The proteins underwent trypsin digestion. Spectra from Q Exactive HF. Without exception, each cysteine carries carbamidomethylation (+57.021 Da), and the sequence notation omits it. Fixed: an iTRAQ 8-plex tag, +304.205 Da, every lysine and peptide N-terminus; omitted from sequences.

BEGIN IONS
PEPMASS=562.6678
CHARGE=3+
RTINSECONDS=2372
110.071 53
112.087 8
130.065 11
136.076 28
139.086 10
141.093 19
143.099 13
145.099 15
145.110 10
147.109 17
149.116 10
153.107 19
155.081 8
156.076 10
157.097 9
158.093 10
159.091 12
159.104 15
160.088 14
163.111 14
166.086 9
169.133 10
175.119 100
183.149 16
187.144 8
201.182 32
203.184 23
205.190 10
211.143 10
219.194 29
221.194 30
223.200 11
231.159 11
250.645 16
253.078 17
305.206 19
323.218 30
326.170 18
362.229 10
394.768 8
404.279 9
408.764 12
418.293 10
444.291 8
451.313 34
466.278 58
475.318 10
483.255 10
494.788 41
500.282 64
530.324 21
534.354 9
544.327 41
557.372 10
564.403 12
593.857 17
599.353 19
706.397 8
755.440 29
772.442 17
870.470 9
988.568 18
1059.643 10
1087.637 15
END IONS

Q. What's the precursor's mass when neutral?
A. 1684.982 Da. Working: subtract the proton mass 1.00728 from the m/z, then multiply by 3.

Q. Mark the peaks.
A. {"112.087": "R-NH3 immonium", "158.093": "y1-NH3", "175.119": "y1", "231.159": "b1++", "250.645": "y4++", "326.170": "internal-PLD", "408.764": "b4++", "466.278": "b5++", "483.255": "y4-NH3", "494.788": "b6++", "500.282": "y4", "544.327": "b7++", "557.372": "b2-NH3", "593.857": "b8++", "599.353": "y5", "755.440": "y7", "870.470": "y8", "988.568": "b6", "1059.643": "a7", "1087.637": "b7"}

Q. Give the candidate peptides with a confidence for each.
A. RILEDGVVPLDR
Posterior probability: 99%

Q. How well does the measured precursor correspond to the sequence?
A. m/z calculated: 562.6666. Resulting error: +2.2 ppm.

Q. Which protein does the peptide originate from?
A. Deoxyribonuclease TATDN1 (C7M84_023780, A0A3R7QLS6), residues 218 to 229.

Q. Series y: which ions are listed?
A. y1, y4, y5, y7 and y8.